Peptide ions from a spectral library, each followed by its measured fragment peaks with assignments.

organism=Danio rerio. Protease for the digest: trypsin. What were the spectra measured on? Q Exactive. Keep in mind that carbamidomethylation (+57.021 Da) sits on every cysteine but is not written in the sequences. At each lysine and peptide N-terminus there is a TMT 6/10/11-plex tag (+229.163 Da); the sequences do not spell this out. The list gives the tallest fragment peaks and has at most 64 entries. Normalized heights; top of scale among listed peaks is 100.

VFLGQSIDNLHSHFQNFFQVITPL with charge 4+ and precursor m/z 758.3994
101.072; 13 imm(Q)
103.055; 3
110.072; 26 imm(H)
120.081; 61 imm(F)
136.076; 4
165.102; 4
171.113; 4 LG internal
183.150; 4
215.139; 4 IT internal
229.155; 100 y2
229.166; 4
230.170; 15 intact tag
234.124; 5
259.337; 4
329.239; 17 b1
330.202; 5 y3
376.276; 11
422.251; 4
476.309; 18 b2
589.392; 18 b3
646.411; 15 b4
651.681; 5 b15^3+
663.442; 4
680.693; 5
690.027; 4
762.415; 6 b12-17^2+
774.471; 14 b5
830.950; 5
839.456; 5 b13^2+
861.505; 12 b6
977.511; 5
1089.615; 13 b8
1203.656; 5 b9
1204.654; 7 b9 isotope
1316.732; 5 b10
Match confidence: 99%